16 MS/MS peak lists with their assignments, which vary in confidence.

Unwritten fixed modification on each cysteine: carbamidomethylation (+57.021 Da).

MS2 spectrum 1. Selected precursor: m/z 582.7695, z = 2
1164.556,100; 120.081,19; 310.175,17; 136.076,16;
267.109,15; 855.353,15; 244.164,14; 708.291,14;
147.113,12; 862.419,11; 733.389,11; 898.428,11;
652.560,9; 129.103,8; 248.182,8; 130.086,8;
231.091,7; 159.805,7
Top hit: HEGDTPAFYK
Confidence in the match: fairly confident
Explained peaks: 120.081 = imm. F | 310.175 = y2 | 136.076 = imm. Y | 267.109 = b2 | 855.353 = b8 | 708.291 = b7 | 147.113 = y1 | 898.428 = y8 | 129.103 = y1-H2O | 130.086 = y1-NH3

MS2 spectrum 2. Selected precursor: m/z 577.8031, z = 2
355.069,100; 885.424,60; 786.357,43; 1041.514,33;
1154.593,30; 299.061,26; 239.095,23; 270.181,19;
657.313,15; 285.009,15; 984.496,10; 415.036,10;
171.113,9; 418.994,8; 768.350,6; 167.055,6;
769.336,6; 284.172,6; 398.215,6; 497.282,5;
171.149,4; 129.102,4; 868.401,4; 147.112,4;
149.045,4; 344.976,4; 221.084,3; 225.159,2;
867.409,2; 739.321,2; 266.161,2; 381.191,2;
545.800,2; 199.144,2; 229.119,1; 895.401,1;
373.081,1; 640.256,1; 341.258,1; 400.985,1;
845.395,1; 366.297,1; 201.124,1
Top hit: LGVVECVNHK
Confidence in the match: confident
Explained peaks: 885.424 = y7 | 786.357 = y6 | 1041.514 = y9 | 1154.593 = p | 270.181 = b3 | 657.313 = y5 | 984.496 = y8 | 171.113 = b2 | 768.350 = y6-H2O | 769.336 = y6-NH3 | 284.172 = y2 | 398.215 = y3 | 497.282 = y4 | 171.149 = internal-VV-CO | 129.102 = y1-H2O | 868.401 = y7-NH3 | 147.112 = y1 | 867.409 = y7-H2O | 266.161 = y2-H2O | 381.191 = y3-NH3 | 199.144 = internal-VV | 229.119 = internal-VE | 201.124 = internal-VE-CO

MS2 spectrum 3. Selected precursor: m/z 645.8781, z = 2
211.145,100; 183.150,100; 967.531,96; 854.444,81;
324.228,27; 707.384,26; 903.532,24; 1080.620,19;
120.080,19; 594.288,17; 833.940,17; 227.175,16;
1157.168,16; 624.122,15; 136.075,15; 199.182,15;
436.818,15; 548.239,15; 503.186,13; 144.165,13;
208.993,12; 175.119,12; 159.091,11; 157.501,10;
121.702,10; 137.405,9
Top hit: IPILFLAM(+15.99)QTK
Confidence in the match: confident
Explained peaks: 211.145 = b2 | 183.150 = a2 | 967.531 = y8 | 854.444 = y7 | 324.228 = b3 | 707.384 = y6 | 903.532 = y8-CH4SO | 1080.620 = y9 | 120.080 = imm. F | 594.288 = y5 | 227.175 = internal-IL | 199.182 = internal-IL-CO

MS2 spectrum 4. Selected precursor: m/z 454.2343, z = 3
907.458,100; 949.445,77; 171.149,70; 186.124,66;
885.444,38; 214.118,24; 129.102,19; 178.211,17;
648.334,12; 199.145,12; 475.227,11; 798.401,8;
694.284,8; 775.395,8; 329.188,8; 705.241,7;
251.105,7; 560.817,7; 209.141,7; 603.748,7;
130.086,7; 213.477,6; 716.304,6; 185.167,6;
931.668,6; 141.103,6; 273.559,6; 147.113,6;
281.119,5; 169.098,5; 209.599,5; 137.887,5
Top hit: VVNVSSSM(+15.99)GHLSK
Confidence in the match: fairly confident
Explained peaks: 949.445 = y9 | 171.149 = a2 | 885.444 = y9-CH4SO | 129.102 = y1-H2O | 199.145 = b2 | 475.227 = y9^2+ | 130.086 = y1-NH3 | 147.113 = y1

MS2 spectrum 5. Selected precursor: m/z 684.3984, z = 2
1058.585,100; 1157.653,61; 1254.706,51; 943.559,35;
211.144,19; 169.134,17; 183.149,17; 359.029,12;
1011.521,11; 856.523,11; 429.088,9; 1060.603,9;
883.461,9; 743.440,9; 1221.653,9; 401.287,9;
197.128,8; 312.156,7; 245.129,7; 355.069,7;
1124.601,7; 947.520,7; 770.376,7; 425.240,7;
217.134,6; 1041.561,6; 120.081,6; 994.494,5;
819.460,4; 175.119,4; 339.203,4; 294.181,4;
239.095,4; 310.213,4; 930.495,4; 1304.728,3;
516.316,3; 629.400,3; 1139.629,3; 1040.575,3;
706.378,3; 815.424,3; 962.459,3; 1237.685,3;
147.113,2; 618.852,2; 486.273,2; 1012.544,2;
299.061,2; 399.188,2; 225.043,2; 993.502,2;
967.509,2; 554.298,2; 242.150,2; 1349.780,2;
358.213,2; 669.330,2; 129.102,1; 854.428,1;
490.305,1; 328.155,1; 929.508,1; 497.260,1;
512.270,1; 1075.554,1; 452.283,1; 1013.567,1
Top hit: IPSLAQEILDLR
Confidence in the match: leaning
Could also be: IPSLAQEIDLLR (doubtful)
These differ by one swap of neighbours.
Explained peaks for the leading candidate: 1157.653 = y10 | 1254.706 = y11 | 211.144 = b2 | 183.149 = a2 | 175.119 = y1 | 516.316 = y4 | 629.400 = y5 | 1237.685 = y11-NH3 | 618.852 = y11-H2O^2+

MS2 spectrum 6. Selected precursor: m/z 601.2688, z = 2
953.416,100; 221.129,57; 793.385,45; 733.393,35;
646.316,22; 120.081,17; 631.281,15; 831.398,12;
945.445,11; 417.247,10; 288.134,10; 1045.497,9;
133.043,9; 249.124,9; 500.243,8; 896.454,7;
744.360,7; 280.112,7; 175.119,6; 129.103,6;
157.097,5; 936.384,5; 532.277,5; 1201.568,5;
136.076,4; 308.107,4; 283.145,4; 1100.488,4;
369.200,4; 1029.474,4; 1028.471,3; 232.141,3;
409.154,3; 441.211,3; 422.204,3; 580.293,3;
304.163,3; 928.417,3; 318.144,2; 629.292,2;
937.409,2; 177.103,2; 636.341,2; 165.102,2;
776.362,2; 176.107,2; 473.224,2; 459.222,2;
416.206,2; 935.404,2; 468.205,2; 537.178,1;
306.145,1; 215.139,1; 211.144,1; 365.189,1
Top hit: TFCFNDLER
Confidence in the match: confident
Explained peaks: 953.416 = y7 | 221.129 = a2 | 793.385 = y6 | 646.316 = y5 | 120.081 = imm. F | 417.247 = y3 | 133.043 = imm. C(cam) | 249.124 = b2 | 280.112 = internal-FC-CO | 175.119 = y1 | 936.384 = y7-NH3 | 532.277 = y4 | 308.107 = internal-FC | 1100.488 = y8 | 409.154 = b3 | 304.163 = y2 | 629.292 = y5-NH3 | 776.362 = y6-NH3 | 935.404 = y7-H2O | 468.205 = y7-H2O^2+ | 537.178 = internal-CFND

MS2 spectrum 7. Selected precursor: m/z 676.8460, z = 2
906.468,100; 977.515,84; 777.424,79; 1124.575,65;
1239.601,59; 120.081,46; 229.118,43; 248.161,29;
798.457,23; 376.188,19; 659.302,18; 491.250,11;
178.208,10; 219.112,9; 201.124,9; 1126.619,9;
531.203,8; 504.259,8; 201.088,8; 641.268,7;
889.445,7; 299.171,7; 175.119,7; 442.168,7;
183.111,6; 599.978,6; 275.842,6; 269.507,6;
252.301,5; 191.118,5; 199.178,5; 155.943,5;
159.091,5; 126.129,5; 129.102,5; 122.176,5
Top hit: IDFAEVNELFR
Confidence in the match: confident
Explained peaks: 906.468 = y7 | 777.424 = y6 | 1124.575 = y9 | 1239.601 = y10 | 120.081 = imm. F | 229.118 = b2 | 376.188 = b3 | 219.112 = internal-FA | 201.124 = a2 | 201.088 = internal-AE | 889.445 = y7-NH3 | 175.119 = y1 | 191.118 = internal-FA-CO

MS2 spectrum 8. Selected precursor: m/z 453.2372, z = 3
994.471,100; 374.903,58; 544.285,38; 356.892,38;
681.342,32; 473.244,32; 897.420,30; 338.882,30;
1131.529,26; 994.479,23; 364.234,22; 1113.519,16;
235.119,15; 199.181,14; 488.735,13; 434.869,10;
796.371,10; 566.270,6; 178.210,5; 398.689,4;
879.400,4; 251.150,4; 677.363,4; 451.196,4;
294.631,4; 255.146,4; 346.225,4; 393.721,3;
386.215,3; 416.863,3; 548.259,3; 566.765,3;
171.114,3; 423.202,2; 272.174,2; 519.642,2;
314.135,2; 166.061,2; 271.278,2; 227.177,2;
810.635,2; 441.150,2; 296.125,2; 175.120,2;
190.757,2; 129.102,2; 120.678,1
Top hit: LLHPTDHASNPR
Confidence in the match: confident
Explained peaks: 994.471 = y9 | 544.285 = y5 | 681.342 = y6 | 473.244 = y4 | 897.420 = y8 | 1131.529 = y10 | 364.234 = b3 | 1113.519 = y10-H2O | 235.119 = internal-HP | 199.181 = a2 | 488.735 = y9-H2O^2+ | 796.371 = y7 | 566.270 = y10^2+ | 398.689 = y7^2+ | 879.400 = y8-H2O | 251.150 = internal-LH | 677.363 = b6 | 451.196 = internal-HPTD | 255.146 = y2-NH3 | 346.225 = b3-H2O | 386.215 = y3 | 272.174 = y2 | 314.135 = internal-PTD | 227.177 = b2 | 296.125 = internal-PTD-H2O | 175.120 = y1

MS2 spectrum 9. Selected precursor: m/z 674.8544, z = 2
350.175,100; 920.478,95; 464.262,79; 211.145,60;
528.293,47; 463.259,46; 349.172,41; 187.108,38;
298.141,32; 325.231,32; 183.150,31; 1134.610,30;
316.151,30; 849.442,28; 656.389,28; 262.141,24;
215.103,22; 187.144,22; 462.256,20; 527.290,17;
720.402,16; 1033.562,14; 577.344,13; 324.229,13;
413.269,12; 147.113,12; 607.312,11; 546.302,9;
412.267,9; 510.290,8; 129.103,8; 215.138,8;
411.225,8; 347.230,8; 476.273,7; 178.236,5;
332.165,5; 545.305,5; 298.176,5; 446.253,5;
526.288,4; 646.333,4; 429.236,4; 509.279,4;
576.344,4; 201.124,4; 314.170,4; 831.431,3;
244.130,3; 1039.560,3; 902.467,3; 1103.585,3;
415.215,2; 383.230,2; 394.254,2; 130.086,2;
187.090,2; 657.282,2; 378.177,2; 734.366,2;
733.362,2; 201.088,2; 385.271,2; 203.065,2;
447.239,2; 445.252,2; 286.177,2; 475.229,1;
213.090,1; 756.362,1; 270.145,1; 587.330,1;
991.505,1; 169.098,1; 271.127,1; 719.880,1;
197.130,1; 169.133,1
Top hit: DVTIAELMETVK
Confidence in the match: confident
Explained peaks: 920.478 = y8 | 187.108 = a2 | 298.141 = b3-H2O | 1134.610 = y10 | 316.151 = b3 | 849.442 = y7 | 215.103 = b2 | 720.402 = y6 | 1033.562 = y9 | 147.113 = y1 | 607.312 = y5 | 129.103 = y1-H2O | 411.225 = b4-H2O | 347.230 = y3 | 476.273 = y4 | 429.236 = b4 | 314.170 = internal-IAE | 831.431 = y7-H2O | 902.467 = y8-H2O | 130.086 = y1-NH3 | 286.177 = internal-TIA

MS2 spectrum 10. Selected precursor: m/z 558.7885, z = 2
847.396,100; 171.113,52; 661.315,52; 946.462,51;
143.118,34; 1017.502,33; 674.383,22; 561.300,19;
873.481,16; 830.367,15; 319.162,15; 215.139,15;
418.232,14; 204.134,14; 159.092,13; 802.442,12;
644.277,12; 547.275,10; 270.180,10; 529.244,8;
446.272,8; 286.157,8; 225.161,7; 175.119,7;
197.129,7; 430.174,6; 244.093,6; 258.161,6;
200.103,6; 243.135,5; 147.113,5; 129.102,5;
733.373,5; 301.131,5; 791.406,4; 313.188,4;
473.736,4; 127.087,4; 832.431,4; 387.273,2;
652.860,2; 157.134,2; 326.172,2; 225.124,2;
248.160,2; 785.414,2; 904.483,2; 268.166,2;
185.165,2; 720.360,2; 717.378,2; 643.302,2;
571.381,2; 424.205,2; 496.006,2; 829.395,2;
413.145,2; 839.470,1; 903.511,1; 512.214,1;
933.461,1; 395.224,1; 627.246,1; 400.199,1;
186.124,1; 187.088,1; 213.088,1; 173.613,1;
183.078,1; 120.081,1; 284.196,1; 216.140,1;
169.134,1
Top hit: VAVWNEVDGK
Confidence in the match: confident
Explained peaks: 847.396 = y7 | 171.113 = b2 | 661.315 = y6 | 946.462 = y8 | 143.118 = a2 | 1017.502 = y9 | 830.367 = y7-NH3 | 319.162 = y3 | 418.232 = y4 | 204.134 = y2 | 159.092 = imm. W | 547.275 = y5 | 270.180 = b3 | 529.244 = internal-VWNE | 286.157 = internal-VW | 430.174 = internal-WNE | 244.093 = internal-NE | 258.161 = internal-VW-CO | 147.113 = y1 | 129.102 = y1-H2O | 301.131 = internal-WN | 473.736 = y8^2+ | 643.302 = y6-H2O | 424.205 = y7^2+ | 829.395 = y7-H2O | 400.199 = internal-VWN | 186.124 = y2-H2O

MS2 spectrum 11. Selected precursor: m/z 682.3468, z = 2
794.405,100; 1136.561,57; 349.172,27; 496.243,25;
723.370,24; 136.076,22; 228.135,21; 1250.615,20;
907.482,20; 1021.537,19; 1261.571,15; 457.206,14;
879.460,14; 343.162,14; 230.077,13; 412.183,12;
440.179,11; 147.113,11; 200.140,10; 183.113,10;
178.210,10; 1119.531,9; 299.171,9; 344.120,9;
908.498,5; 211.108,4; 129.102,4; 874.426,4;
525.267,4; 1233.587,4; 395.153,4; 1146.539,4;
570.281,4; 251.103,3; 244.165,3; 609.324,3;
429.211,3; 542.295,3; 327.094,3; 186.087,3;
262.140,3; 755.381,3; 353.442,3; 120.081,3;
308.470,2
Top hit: INDNIANLFSDK
Confidence in the match: confident
Explained peaks: 794.405 = y7 | 1136.561 = y10 | 349.172 = y3 | 496.243 = y4 | 723.370 = y6 | 228.135 = b2 | 1250.615 = y11 | 907.482 = y8 | 1021.537 = y9 | 457.206 = b4 | 343.162 = b3 | 230.077 = internal-ND | 440.179 = b4-NH3 | 147.113 = y1 | 200.140 = a2 | 1119.531 = y10-NH3 | 299.171 = internal-NIA | 344.120 = internal-NDN | 211.108 = b2-NH3 | 129.102 = y1-H2O | 1233.587 = y11-NH3 | 570.281 = b5 | 609.324 = y5 | 429.211 = a4 | 542.295 = a5 | 186.087 = internal-AN | 262.140 = y2 | 755.381 = b7 | 120.081 = imm. F

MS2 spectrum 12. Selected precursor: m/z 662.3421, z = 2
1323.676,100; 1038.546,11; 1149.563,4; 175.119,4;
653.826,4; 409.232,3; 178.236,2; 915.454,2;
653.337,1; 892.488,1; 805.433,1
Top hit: IGDESSGLRPHR
Confidence in the match: fairly confident
Explained peaks: 1323.676 = p | 1038.546 = y9 | 1149.563 = b11 | 175.119 = y1 | 653.826 = p-NH3^2+ | 409.232 = y3 | 915.454 = b9 | 653.337 = p-H2O^2+

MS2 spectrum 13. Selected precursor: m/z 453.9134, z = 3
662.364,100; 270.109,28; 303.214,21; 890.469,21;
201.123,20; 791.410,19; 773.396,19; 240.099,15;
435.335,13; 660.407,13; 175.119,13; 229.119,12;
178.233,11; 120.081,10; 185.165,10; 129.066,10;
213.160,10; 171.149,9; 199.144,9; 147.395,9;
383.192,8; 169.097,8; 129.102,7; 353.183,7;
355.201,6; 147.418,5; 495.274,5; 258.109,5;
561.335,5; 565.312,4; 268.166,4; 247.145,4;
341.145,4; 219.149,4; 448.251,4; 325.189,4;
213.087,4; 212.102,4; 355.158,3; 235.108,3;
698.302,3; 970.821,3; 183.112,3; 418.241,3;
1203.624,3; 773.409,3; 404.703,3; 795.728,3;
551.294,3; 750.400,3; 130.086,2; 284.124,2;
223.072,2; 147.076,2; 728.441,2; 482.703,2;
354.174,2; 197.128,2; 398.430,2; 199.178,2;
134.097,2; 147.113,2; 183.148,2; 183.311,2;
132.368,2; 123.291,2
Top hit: EQIVVEPFDKR
Confidence in the match: confident
Explained peaks: 662.364 = y5 | 303.214 = y2 | 890.469 = y7 | 201.123 = internal-VE-CO | 791.410 = y6 | 773.396 = y6-H2O | 240.099 = b2-H2O | 175.119 = y1 | 229.119 = internal-VE | 120.081 = imm. F | 185.165 = internal-IV-CO | 213.160 = internal-IV | 171.149 = internal-VV-CO | 199.144 = internal-VV | 353.183 = b3-H2O | 495.274 = y8^2+ | 258.109 = b2 | 565.312 = y4 | 418.241 = y3

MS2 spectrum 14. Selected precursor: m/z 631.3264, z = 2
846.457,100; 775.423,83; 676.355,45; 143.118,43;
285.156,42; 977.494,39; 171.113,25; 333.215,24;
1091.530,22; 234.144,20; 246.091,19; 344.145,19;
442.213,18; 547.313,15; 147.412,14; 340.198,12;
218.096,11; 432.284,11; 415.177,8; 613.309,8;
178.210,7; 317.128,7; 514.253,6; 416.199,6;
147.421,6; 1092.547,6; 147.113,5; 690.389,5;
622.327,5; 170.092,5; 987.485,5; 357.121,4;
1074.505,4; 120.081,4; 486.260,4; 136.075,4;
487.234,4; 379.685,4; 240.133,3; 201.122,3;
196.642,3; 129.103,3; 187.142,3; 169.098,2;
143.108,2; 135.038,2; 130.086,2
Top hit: GLNMAVEDVVSK
Confidence in the match: confident
Explained peaks: 846.457 = y8 | 775.423 = y7 | 676.355 = y6 | 143.118 = a2 | 285.156 = b3 | 977.494 = y9 | 171.113 = b2 | 333.215 = y3 | 1091.530 = y10 | 234.144 = y2 | 246.091 = internal-NM | 344.145 = internal-VED | 547.313 = y5 | 218.096 = internal-NM-CO | 432.284 = y4 | 317.128 = internal-NMA | 416.199 = b4 | 147.113 = y1 | 622.327 = p-H2O^2+ | 1074.505 = y10-NH3 | 487.234 = b5 | 129.103 = y1-H2O | 130.086 = y1-NH3

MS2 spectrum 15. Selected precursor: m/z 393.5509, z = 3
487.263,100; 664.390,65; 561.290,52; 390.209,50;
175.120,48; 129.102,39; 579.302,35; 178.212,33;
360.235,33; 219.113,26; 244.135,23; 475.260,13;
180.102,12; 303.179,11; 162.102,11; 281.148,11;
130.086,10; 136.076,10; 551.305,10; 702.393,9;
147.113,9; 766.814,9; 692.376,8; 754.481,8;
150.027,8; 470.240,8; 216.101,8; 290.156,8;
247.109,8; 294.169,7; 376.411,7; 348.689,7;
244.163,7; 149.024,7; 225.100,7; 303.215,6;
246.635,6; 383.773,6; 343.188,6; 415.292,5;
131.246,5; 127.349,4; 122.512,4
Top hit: HRPTSLPSGAR
Confidence in the match: confident
Explained peaks: 487.263 = y5 | 664.390 = a6 | 561.290 = b5-H2O | 390.209 = y4 | 175.120 = y1 | 579.302 = b5 | 244.135 = y5^2+ | 303.179 = y3 | 281.148 = b5-H2O^2+ | 551.305 = a5 | 692.376 = b6 | 470.240 = y5-NH3 | 216.101 = internal-SGA | 290.156 = b5^2+ | 294.169 = b2 | 246.635 = b4^2+

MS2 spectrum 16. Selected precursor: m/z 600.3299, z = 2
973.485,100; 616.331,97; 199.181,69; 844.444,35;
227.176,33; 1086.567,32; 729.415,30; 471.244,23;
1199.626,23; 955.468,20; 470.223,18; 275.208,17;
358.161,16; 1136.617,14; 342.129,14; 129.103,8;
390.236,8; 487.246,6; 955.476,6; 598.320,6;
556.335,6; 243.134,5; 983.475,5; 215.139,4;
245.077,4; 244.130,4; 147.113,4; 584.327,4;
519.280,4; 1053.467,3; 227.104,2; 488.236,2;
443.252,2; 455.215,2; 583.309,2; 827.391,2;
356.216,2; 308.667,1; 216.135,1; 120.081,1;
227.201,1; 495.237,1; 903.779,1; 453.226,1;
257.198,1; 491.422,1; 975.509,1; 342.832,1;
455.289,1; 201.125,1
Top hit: LLEDIPEDKK
Confidence in the match: confident
Explained peaks: 973.485 = y8 | 616.331 = y5 | 199.181 = a2 | 844.444 = y7 | 227.176 = b2 | 1086.567 = y9 | 729.415 = y6 | 471.244 = b4 | 470.223 = internal-PEDK | 275.208 = y2 | 358.161 = internal-LED | 342.129 = internal-PED | 129.103 = y1-H2O | 390.236 = y3 | 487.246 = y8^2+ | 955.476 = y8-H2O | 598.320 = y5-H2O | 556.335 = a5 | 243.134 = internal-LE | 215.139 = internal-LE-CO | 245.077 = internal-ED | 244.130 = internal-DK | 147.113 = y1 | 584.327 = b5 | 519.280 = y4 | 227.104 = internal-PE | 443.252 = a4 | 455.215 = internal-EDIP | 356.216 = b3 | 308.667 = y5^2+ | 216.135 = internal-DK-CO | 257.198 = y2-H2O

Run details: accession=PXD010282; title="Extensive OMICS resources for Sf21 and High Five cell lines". The study covers Spodoptera frugiperda and Trichoplusia ni. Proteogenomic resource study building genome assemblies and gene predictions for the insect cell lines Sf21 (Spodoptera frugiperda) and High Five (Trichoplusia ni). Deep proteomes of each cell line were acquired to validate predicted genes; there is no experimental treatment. Digestion of the proteins employed trypsin. Processing: isotope clusters collapsed and converted to charge 1; other peaks left as measured.